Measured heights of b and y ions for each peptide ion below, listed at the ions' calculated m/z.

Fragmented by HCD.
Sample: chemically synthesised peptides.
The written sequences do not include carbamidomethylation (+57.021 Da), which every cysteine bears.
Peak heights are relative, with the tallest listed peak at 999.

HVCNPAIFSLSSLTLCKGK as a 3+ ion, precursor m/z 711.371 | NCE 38
147.11	277	y1
204.13	144	y2
237.13	203	b2
256.11	46	b4²⁺
304.63	270	b5²⁺
332.23	213	y3
340.15	270	b6²⁺
396.69	127	b7²⁺
492.26	413	y4
511.21	999	b4
605.34	197	y5
679.30	928	b6
706.39	226	y6
727.41	35	y13²⁺
764.38	161	b14²⁺
792.38	606	b7
819.48	98	y7
906.51	193	y8
939.45	121	b8
993.54	293	y9
1026.48	39	b9
1193.66	113	y11

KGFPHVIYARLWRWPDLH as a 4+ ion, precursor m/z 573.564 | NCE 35
156.08	999	y1
186.12	43	b2
269.16	411	y2
284.16	73	b5²⁺
333.19	93	b3
333.69	33	b6²⁺
430.24	52	b4
481.24	46	y4
504.93	17	y11³⁺
542.31	18	b13³⁺
542.63	46	y12³⁺
567.30	124	b5
575.65	110	y13³⁺
621.34	367	y14³⁺
653.69	607	y15³⁺
666.37	31	b6
667.32	18	y5
675.03	338	b16³⁺
675.36	438	y10²⁺
702.71	35	y16³⁺
712.73	43	b17³⁺
721.72	128	y17³⁺
756.90	148	y11²⁺
813.44	496	y12²⁺
823.42	22	y6
862.97	576	y13²⁺
931.50	133	y14²⁺
980.03	125	y15²⁺
1122.58	16	y8

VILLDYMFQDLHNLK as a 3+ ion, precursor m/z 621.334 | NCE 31
147.11	292	y1
213.16	946	b2
260.20	121	y2
326.24	103	b3
374.24	188	y3
507.77	158	y8²⁺
511.30	229	y4
573.29	200	y9²⁺
654.82	190	y10²⁺
712.34	491	y11²⁺
739.41	282	y6
768.88	431	y12²⁺
825.42	999	y13²⁺
867.47	263	y7
1014.54	523	y8
1145.58	248	y9
1423.67	278	y11

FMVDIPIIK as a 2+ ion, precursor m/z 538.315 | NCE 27
147.11	38	y1
260.20	66	y2
279.12	374	b2
378.18	27	b3
399.26	25	y7²⁺
464.78	34	y8²⁺
470.33	218	y4
493.21	25	b4
583.42	183	y5
606.30	6	b5
698.44	356	y6
797.51	999	y7
816.43	18	b7
928.55	129	y8

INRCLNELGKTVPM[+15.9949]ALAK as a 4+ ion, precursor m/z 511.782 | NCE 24
147.11	72	y1
201.64	9	y4²⁺
218.15	66	y2
228.13	51	b2
272.64	34	b4²⁺
323.68	581	y6²⁺
329.18	80	b5²⁺
331.23	56	y3
373.22	16	y7²⁺
382.23	29	y11³⁺
384.24	21	b3
386.20	170	b6²⁺
402.27	135	y4
425.24	8	y12³⁺
433.90	14	b11³⁺
450.72	350	b7²⁺
463.26	32	y13³⁺
466.92	46	b12³⁺
487.79	36	y9²⁺
499.27	10	b13³⁺
516.30	759	y10²⁺
535.77	7	b9²⁺
544.27	126	b4
548.28	20	b14³⁺
549.31	72	y5
554.30	8	y15³⁺
571.96	22	b15³⁺
572.84	722	y11²⁺
599.82	38	b10²⁺
606.33	241	y16³⁺
633.34	38	b17³⁺
637.36	505	y12²⁺
644.34	999	y17³⁺
646.36	588	y6
650.35	157	b11²⁺
657.35	141	b5
694.38	356	y13²⁺
699.88	219	b12²⁺
745.43	51	y7
750.93	16	y14²⁺
771.39	76	b6
821.92	13	b14²⁺
830.94	9	y15²⁺
846.48	144	y8
857.44	50	b15²⁺
900.44	146	b7
974.57	9	y9
1013.52	22	b8
1031.59	13	y10
1070.54	11	b9

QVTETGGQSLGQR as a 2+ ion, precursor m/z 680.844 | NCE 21
175.12	145	y1
228.13	735	b2
303.18	89	y2
329.18	147	b3
360.20	574	y3
452.24	129	y9²⁺
458.22	116	b4
473.28	168	y4
559.27	161	b5
560.32	371	y5
567.28	314	y11²⁺
616.29	97	b6
616.82	89	y12²⁺
688.37	84	y6
745.40	235	y7
802.42	851	y8
888.41	88	b9
903.46	633	y9
1032.51	248	y10
1133.55	999	y11

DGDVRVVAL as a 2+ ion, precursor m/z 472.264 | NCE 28
132.10	727	y1
173.06	131	b2
203.14	670	y2
272.13	39	b5²⁺
288.08	183	b3
302.21	20	y3
321.66	98	b6²⁺
371.20	61	b7²⁺
387.15	11	b4
406.72	42	b8²⁺
543.25	201	b5
557.38	200	y5
642.32	514	b6
656.45	230	y6
741.39	999	b7
771.47	187	y7
812.43	919	b8
828.49	24	y8

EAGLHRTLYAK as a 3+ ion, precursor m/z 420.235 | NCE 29
147.11	535	y1
201.09	38	b2
218.15	301	y2
376.23	232	y6²⁺
381.21	228	y3
439.75	9	b8²⁺
444.76	999	y7²⁺
494.30	47	y4
501.30	57	y8²⁺
529.81	623	y9²⁺
556.80	184	b10²⁺
565.33	205	y10²⁺
595.34	83	y5
751.45	62	y6
888.51	39	y7

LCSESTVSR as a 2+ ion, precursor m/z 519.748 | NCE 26
175.12	26	y1
262.15	34	y2
274.12	499	b2
361.15	48	b3
361.22	24	y3
462.27	39	y4
463.21	282	y8²⁺
549.30	146	y5
678.34	119	y6
765.37	999	y7
925.40	128	y8

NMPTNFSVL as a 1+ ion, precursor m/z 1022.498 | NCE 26
246.09	45	b2
343.14	37	b3
444.19	30	b4
465.27	15	y4
558.23	69	b5
579.31	36	y5
705.30	364	b6
777.41	999	y7
792.33	123	b7
891.40	219	b8
908.45	62	y8

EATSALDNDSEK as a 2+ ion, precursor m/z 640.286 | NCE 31
147.11	183	y1
201.09	308	b2
302.13	158	b3
363.19	149	y3
460.20	62	b5
592.26	254	y5
707.28	843	y6
820.37	999	y7
891.41	712	y8
978.44	644	y9
1079.49	283	y10